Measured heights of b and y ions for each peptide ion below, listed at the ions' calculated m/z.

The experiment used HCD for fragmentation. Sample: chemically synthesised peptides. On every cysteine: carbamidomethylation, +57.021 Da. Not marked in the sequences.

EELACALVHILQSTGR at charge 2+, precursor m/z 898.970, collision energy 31
175.119 100 y1
232.140 50 y2
259.092 380 b2
333.188 30 y3
372.177 230 b3
420.220 170 y4
443.214 130 b4
456.257 90 y8++
548.279 210 y5
597.851 40 y11++
603.244 40 b5
661.363 460 y6
674.281 160 b6
677.867 130 y12++
713.385 190 y13++
769.927 170 y14++
774.447 340 y7
787.365 140 b7
834.448 30 y15++
886.434 70 b8
911.506 999 y8
1010.574 529 y9
1023.493 150 b9
1123.658 300 y10
1136.577 80 b10
1194.695 340 y11
1249.661 40 b11
1354.726 290 y12
1377.719 40 b12
1425.763 130 y13
1538.847 40 y14

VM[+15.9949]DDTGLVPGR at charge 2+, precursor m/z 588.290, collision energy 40
175.119 669 y1
232.140 60 y2
247.111 110 b2
271.176 40 y5++
329.193 999 y3
362.138 30 b3
428.262 240 y4
541.346 100 y5
598.367 370 y6
699.415 450 y7
814.442 210 y8
929.469 340 y9

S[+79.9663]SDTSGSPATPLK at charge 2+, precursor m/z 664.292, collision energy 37
147.113 200 y1
255.038 50 b2
260.197 130 y2
313.697 40 y6++
357.250 999 y3
370.065 20 b3
458.297 190 y4
471.112 10 b4
529.334 30 y5
626.387 500 y6
713.419 120 y7
770.441 350 y8
857.473 330 y9
958.520 310 y10
1073.547 30 y11
1160.579 10 y12

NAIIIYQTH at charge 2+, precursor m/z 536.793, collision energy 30
156.077 180 y1
186.087 749 b2
257.124 390 y2
299.171 999 b3
385.183 160 y3
412.255 150 b4
548.246 490 y4
661.330 659 y5
774.414 879 y6
887.499 330 y7
958.536 30 y8

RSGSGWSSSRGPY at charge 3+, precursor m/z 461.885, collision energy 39
182.081 40 y1
244.140 50 b2
279.134 260 y2
301.162 70 b3
316.151 20 b6++
336.155 170 y3
388.194 240 b4
445.215 999 b5
492.257 70 y4
524.750 60 b10++
553.260 20 b11++
579.289 330 y5
631.295 130 b6
666.321 470 y6
718.327 60 b7
753.353 450 y7

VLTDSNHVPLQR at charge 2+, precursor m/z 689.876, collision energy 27
175.119 87 y1
213.160 109 b2
314.207 22 b3
429.234 22 b4
475.762 109 y8++
513.314 999 y4
533.275 109 y9++
583.799 543 y10++
612.383 195 y5
640.341 174 y11++
749.442 130 y6
767.368 239 b7
863.485 65 y7
866.437 500 b8
950.517 87 y8
1065.544 65 y9
1166.591 174 y10
1204.632 43 b11

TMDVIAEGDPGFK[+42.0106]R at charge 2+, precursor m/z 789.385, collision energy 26
175.119 40 y1
233.095 100 b2
345.224 30 y2
348.122 490 b3
447.191 380 b4
492.293 10 y3
549.314 10 y4
560.275 120 b5
566.293 10 y10++
631.312 50 b6
646.367 999 y5
760.355 30 b7
761.394 60 y6
817.376 10 b8
818.416 290 y7
932.403 20 b9
947.458 270 y8
1018.495 629 y9
1131.579 310 y10
1230.648 30 y11
1345.675 70 y12

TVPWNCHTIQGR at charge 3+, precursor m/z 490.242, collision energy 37
175.119 290 y1
201.123 450 b2
232.140 250 y2
356.198 190 y6++
360.199 460 y3
436.214 240 y7++
473.283 619 y4
493.235 320 y8++
498.721 80 b8++
574.331 999 y5
586.275 410 y9++
634.801 270 y10++
711.390 639 y6
871.420 549 y7
985.463 889 y8
996.436 100 b8
1171.542 190 y9

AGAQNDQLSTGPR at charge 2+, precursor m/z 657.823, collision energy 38
129.066 420 b2
175.119 100 y1
200.103 659 b3
272.172 170 y2
328.162 110 b4
329.193 450 y3
430.241 370 y4
442.204 30 b5
517.273 999 y5
557.231 40 b6
630.357 529 y6
758.416 500 y7
873.442 370 y8
987.485 589 y9
1115.544 60 y10
1186.581 10 y11

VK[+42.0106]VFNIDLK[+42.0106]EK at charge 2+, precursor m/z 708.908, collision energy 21
147.113 60 y1
270.181 839 b2
276.155 90 y2
369.250 509 b3
446.261 80 y3
516.318 90 b4
559.345 70 y4
574.322 10 y9++
630.361 50 b5
659.374 190 y10++
674.372 260 y5
743.445 110 b6
787.456 90 y6
858.472 40 b7
901.499 200 y7
971.556 40 b8
1048.567 719 y8
1141.662 40 b9
1147.636 999 y9
1270.704 30 b10

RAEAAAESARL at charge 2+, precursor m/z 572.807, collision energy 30
132.102 60 y1
228.146 60 b2
288.203 40 y2
357.188 350 b3
359.240 30 y3
393.691 30 b8++
428.225 60 b4
446.272 639 y4
499.262 130 b5
507.260 999 b10++
570.299 200 b6
575.315 40 y5
646.352 80 y6
699.342 659 b7
717.389 110 y7
786.374 170 b8
788.426 330 y8
857.411 210 b9
917.469 120 y9
988.506 280 y10

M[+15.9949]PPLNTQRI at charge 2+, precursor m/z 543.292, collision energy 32
245.095 70 b2
288.203 30 y2
342.148 20 b3
416.262 30 y3
421.248 260 y7++
469.775 370 y8++
477.745 30 b8++
517.309 90 y4
631.352 330 y5
744.436 200 y6
841.489 999 y7
938.542 170 y8

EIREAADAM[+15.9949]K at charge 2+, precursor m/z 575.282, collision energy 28
147.113 340 y1
243.134 10 b2
294.148 180 y2
365.185 509 y3
393.193 60 b7++
399.235 40 b3
428.712 100 b8++
480.212 40 y4
502.229 40 b9++
510.761 529 y9++
528.278 30 b4
551.249 40 y5
599.315 40 b5
622.286 30 y6
670.352 90 b6
751.329 40 y7
785.379 999 b7
856.416 519 b8
907.430 10 y8
1003.451 330 b9